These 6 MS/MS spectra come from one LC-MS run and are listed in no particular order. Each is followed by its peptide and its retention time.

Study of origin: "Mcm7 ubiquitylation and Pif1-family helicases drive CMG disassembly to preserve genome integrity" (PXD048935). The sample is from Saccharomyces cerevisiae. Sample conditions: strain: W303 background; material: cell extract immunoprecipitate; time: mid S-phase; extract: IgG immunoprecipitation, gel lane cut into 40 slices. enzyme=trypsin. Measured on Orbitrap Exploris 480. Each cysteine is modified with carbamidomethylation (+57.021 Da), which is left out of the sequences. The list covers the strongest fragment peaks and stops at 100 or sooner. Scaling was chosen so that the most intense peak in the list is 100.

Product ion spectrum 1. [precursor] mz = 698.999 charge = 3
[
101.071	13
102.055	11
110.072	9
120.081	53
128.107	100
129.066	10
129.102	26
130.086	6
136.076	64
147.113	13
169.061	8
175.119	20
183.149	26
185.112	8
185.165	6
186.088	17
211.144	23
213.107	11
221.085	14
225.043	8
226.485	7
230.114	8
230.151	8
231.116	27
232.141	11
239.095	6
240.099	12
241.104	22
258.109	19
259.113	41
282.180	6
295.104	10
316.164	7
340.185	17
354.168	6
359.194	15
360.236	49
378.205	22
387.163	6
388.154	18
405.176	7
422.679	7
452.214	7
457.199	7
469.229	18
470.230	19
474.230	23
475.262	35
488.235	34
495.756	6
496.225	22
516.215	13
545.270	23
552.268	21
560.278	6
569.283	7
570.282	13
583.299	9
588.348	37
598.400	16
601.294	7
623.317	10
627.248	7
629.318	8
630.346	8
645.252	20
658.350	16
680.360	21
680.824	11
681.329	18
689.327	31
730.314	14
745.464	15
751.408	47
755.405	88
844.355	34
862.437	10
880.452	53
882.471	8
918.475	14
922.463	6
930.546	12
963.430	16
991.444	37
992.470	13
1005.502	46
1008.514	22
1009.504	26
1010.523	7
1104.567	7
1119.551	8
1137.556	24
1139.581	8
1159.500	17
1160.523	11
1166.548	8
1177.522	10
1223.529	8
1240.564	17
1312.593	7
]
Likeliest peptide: NRDTNENFVSYPLAPSDR
How sure: 99%
Peak assignments: 755.41 = y7 | 136.08 = immonium Y | 120.08 = immonium F | 1005.50 = y9 | 844.36 = b7 | 474.23 = y4 | 545.27 = y5 | 378.21 = y7²⁺ | 175.12 = y1 | 1159.50 = b10-H2O | 658.35 = y6 | 730.31 = b6 | 918.48 = y8 | 102.06 = immonium E | 1177.52 = b10 | 422.68 = b7²⁺ | 457.20 = y4-NH3 | 1104.57 = y10 | 282.18 = int. PLA
tR = 19.1 min

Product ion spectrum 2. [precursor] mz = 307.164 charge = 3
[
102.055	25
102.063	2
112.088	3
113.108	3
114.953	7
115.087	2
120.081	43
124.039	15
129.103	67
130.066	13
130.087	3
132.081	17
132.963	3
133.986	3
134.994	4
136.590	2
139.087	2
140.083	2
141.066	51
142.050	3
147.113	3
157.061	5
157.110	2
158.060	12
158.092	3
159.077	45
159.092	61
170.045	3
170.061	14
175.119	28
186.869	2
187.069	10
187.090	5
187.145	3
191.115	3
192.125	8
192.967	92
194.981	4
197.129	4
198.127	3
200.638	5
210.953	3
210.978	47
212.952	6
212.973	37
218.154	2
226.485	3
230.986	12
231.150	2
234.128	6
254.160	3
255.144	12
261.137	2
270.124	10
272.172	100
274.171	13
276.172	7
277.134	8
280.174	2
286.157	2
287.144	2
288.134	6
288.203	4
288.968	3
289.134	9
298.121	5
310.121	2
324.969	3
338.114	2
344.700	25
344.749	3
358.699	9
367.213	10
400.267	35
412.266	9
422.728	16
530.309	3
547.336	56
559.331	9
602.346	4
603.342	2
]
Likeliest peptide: GEWFKPR
How sure: 99%
Peak assignments: 272.17 = y2 | 159.09 = immonium W | 547.34 = y4 | 159.08 = a2 | 120.08 = immonium F | 400.27 = y3 | 175.12 = y1 | 102.06 = immonium E | 422.73 = y6-H2O²⁺ | 274.17 = y4²⁺ | 255.14 = y2-NH3 | 187.07 = b2 | 367.21 = y5²⁺ | 358.70 = y5-NH3²⁺ | 192.13 = y3-NH3²⁺ | 276.17 = int. FK | 200.64 = y3²⁺ | 254.16 = y2-H2O | 158.09 = y1-NH3 | 112.09 = immonium R-NH3 | 530.31 = y4-NH3 | 157.11 = y1-H2O | 136.59 = y2²⁺
tR = 13.6 min

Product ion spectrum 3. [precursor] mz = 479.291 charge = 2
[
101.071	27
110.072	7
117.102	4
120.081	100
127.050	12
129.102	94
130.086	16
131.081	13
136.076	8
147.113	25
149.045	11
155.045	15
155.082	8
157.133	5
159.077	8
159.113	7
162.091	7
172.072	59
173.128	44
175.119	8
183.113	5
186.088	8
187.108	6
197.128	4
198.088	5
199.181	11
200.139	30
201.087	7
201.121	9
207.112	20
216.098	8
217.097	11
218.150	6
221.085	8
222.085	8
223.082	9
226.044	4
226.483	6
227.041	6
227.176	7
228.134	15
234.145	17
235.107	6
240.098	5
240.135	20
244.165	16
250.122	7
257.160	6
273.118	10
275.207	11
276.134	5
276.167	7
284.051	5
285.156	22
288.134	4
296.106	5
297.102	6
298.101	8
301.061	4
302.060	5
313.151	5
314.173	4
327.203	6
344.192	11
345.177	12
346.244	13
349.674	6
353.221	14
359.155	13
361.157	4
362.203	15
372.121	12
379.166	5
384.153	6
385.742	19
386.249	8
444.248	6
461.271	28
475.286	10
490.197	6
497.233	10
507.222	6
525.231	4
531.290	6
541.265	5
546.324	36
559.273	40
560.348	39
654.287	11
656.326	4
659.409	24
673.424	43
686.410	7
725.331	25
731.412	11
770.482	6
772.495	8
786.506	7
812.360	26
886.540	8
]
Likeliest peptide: GNLLVVQSK
How sure: 99%
Peak assignments: 129.10 = y1-H2O | 172.07 = b2 | 673.42 = y6 | 461.27 = y4 | 101.07 = immonium Q | 147.11 = y1 | 285.16 = b3 | 234.15 = y2 | 130.09 = y1-NH3 | 155.05 = b2-NH3 | 362.20 = y3 | 345.18 = y3-NH3 | 344.19 = y3-H2O | 786.51 = y7 | 327.20 = int. VVQ | 444.25 = y4-NH3 | 257.16 = a3
tR = 15.7 min

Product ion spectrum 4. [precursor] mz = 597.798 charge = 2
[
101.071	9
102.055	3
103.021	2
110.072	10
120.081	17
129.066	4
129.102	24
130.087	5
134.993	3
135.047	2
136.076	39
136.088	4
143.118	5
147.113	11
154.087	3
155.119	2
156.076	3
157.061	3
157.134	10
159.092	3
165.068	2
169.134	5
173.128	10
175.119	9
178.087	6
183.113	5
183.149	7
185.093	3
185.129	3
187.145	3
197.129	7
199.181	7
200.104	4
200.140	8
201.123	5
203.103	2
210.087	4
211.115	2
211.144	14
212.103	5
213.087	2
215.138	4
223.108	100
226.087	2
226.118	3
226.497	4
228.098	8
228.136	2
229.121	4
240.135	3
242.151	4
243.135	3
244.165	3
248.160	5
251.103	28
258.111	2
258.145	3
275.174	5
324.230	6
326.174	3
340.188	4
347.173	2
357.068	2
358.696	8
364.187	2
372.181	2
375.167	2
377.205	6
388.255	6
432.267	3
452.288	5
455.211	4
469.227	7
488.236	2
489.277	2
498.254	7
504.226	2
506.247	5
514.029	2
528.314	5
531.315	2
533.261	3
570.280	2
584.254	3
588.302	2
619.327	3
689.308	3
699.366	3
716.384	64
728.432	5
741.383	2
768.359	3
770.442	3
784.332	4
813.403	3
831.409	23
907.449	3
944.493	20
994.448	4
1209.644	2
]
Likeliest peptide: SYIDPLEETK
How sure: 99%
Peak assignments: 223.11 = a2 | 716.38 = y6 | 136.08 = immonium Y | 251.10 = b2 | 129.10 = y1-H2O | 831.41 = y7 | 944.49 = y8 | 211.14 = int. PL | 147.11 = y1 | 358.70 = y6²⁺ | 183.15 = int. PL-CO | 469.23 = int. PLEE | 377.21 = y3 | 248.16 = y2 | 506.25 = y4 | 130.09 = y1-NH3 | 340.19 = int. PLE | 455.21 = int. DPLE | 215.14 = int. LE-CO | 102.06 = immonium E | 185.09 = int. DP-CO | 326.17 = int. IDP | 619.33 = y5 | 243.14 = int. LE | 813.40 = y7-H2O | 364.19 = b3 | 570.28 = int. PLEET | 213.09 = int. DP | 488.24 = y4-H2O
tR = 22.1 min

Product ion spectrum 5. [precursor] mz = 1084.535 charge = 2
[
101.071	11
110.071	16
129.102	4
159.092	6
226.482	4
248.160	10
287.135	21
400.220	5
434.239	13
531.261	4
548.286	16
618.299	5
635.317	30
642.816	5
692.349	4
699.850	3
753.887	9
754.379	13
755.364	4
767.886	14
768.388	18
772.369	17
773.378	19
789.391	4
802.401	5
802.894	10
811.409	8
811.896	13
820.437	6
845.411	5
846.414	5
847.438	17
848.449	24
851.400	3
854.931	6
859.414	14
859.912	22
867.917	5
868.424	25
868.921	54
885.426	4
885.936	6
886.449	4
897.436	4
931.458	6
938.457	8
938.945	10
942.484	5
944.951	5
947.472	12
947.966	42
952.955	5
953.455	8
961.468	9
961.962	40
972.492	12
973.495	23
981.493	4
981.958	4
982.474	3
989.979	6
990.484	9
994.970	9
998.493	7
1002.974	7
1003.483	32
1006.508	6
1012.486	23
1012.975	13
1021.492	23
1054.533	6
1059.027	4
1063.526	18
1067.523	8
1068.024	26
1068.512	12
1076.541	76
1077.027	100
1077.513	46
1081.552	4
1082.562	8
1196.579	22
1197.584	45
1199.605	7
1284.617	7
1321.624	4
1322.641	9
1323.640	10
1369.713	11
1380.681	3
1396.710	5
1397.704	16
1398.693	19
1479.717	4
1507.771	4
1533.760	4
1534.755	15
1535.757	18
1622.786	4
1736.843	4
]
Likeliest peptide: TGQIQYRPHDSIHSNWTK
How sure: 99%
Peak assignments: 635.32 = y5 | 868.42 = y7-NH3 | 859.91 = b15-NH3²⁺ isotope | 1196.58 = b10 | 287.14 = b3 | 1063.53 = b9-H2O | 847.44 = b7 | 772.37 = y6 | 548.29 = y4 | 110.07 = immonium H | 859.41 = b15-NH3²⁺ | 434.24 = y3 | 811.90 = y13-H2O²⁺ | 972.49 = y8 | 101.07 = immonium Q | 248.16 = y2 | 1002.97 = b17-NH3²⁺ | 159.09 = immonium W | 867.92 = b15²⁺ | 1396.71 = b12 | 400.22 = b4 | 618.30 = y5-NH3 | 1622.79 = y13-H2O | 1533.76 = b13 | 531.26 = y4-NH3 | 1081.55 = b9 | 129.10 = y1-H2O | 1321.62 = y11
tR = 13.8 min

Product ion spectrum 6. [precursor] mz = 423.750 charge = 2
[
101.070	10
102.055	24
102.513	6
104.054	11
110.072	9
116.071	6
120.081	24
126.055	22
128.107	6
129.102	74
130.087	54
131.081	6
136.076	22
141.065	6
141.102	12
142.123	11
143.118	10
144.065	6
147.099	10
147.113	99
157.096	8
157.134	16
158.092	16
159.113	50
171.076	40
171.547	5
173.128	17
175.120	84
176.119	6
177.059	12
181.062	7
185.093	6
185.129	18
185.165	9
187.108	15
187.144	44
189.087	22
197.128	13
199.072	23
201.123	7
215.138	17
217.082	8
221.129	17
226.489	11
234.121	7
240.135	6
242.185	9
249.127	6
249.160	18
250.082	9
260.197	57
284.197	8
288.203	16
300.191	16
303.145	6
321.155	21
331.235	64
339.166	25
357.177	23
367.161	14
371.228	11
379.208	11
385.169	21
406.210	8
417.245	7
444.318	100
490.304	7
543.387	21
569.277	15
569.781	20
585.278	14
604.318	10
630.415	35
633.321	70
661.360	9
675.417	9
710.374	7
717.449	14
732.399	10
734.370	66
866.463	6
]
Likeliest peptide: ESSVLALK
How sure: 99%
Peak assignments: 444.32 = y4 | 147.11 = y1 | 129.10 = y1-H2O | 331.24 = y3 | 260.20 = y2 | 130.09 = y1-NH3 | 630.42 = y6 | 102.06 = a1 | 199.07 = b2-H2O | 189.09 = a2 | 543.39 = y5 | 385.17 = b4-H2O | 300.19 = int. SVL | 717.45 = y7 | 371.23 = int. SVLA | 242.19 = y2-H2O | 284.20 = int. VLA | 217.08 = b2
tR = 15.8 min